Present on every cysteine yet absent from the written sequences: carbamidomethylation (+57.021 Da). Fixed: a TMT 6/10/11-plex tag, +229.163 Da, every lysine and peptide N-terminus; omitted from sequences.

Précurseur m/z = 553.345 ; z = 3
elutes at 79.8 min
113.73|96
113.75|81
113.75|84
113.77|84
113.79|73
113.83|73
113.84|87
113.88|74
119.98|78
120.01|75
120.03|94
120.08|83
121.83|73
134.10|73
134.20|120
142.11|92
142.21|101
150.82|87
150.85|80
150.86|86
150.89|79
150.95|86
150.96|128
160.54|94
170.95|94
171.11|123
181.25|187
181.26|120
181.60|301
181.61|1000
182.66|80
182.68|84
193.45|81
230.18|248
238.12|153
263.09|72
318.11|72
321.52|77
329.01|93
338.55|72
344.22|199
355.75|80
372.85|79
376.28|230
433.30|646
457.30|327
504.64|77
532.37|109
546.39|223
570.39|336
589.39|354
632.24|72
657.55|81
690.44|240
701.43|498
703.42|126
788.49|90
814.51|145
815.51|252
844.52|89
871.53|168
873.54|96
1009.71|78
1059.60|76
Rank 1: NILMIGPTGVGK (confidence 99%)
PTMs: only the fixed ones | Monoisotopic mass: 1657.0002 Da | From protein: ATP-dependent protease ATPase subunit HslU (hslU, P0A6H6) | Protein positions: 52-63 | Organism: Escherichia coli | Measured neutral mass: 1657.013 Da
Assignments: 376.28 [y1], 433.30 [y2], 532.37 [y3], 589.39 [y4], 690.44 [y5], 844.52 [y7], 344.22 [b1], 457.30 [b2], 570.39 [b3], 701.43 [b4], 814.51 [b5], 871.53 [b6]

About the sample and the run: The sample analysed here came from Escherichia coli. Experimental condition: strain: DH5-alpha; material: cell lysate digest; medium: LB broth. The enzyme used for digestion was trypsin. The measurements used Orbitrap Fusion as the mass spectrometer and HCD for fragmentation.